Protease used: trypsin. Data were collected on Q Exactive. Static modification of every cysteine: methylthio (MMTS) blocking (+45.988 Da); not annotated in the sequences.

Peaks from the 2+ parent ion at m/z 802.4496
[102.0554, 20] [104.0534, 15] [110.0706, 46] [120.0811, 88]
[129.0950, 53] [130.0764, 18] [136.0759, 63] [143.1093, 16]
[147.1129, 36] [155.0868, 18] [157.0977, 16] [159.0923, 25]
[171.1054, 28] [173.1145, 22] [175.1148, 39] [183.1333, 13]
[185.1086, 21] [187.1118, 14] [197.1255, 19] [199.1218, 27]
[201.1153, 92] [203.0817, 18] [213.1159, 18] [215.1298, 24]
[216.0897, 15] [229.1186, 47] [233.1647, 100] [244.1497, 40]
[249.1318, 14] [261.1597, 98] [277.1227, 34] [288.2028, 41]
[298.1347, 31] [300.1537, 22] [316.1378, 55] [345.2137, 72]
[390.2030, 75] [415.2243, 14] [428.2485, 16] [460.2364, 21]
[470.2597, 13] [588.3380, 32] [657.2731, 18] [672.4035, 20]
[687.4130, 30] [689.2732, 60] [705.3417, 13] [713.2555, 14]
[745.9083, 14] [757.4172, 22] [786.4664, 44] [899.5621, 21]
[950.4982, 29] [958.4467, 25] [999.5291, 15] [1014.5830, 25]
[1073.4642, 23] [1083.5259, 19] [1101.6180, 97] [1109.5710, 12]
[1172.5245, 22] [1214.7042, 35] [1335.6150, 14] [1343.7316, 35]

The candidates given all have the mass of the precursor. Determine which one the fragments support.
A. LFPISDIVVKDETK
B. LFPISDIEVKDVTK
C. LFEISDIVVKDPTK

C: LFEISDIVVKDPTK. Per candidate, the matched b and y ions number 4 for A, 4 for B and 15 for C.

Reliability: high, 99%
Assigned peaks: 102.0554 [imm. E]; 120.0811 [imm. F]; 147.1129 [y1]; 233.1647 [a2]; 261.1597 [b2]; 345.2137 [y3]; 390.2030 [b3]; 460.2364 [y4]; 588.3380 [y5]; 687.4130 [y6]; 705.3417 [b6]; 745.9083 [y13++]; 786.4664 [y7]; 899.5621 [y8]; 1014.5830 [y9]; 1101.6180 [y10]; 1214.7042 [y11]; 1343.7316 [y12]